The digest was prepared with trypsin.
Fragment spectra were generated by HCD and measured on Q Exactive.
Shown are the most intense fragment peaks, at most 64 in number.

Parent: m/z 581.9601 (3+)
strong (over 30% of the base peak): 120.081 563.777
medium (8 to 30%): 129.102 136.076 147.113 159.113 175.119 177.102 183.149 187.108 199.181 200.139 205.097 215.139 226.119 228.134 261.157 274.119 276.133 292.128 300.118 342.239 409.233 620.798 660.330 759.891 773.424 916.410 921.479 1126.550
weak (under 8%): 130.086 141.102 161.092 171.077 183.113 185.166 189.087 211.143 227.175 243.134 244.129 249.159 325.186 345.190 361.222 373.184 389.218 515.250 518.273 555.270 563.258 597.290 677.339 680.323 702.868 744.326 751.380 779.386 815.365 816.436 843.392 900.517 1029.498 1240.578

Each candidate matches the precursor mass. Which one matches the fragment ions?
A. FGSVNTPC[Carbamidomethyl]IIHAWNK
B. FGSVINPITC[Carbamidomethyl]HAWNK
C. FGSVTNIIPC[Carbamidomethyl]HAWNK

It's B: FGSVINPITC[Carbamidomethyl]HAWNK. Matches among the b and y ions: 6 for A, 14 for B and 7 for C.

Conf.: firm, 99%
Peak assignments: 120.081 Imm-F; 129.102 y(1)-H2O; 130.086 y(1)-NH3; 147.113 y(1); 159.113 int. SV-CO; 177.102 a(2); 183.149 int. PI-CO; 187.108 int. SV; 200.139 int. IN-CO; 205.097 b(2); 211.143 int. PI; 215.139 int. IT; 228.134 int. IN; 244.129 y(2)-NH3; 261.157 y(2); 274.119 b(3)-H2O; 292.128 b(3); 325.186 int. INP; 373.184 b(4)-H2O; 515.250 y(8)^2+; 518.273 y(4); 555.270 y(9)-NH3^2+; 563.777 y(9)^2+; 620.798 y(10)^2+; 677.339 y(11)^2+; 680.323 int. PITC[Carbamidomethyl]HA; 815.365 y(6); 916.410 y(7); 1029.498 y(8); 1126.550 y(9); 1240.578 y(10)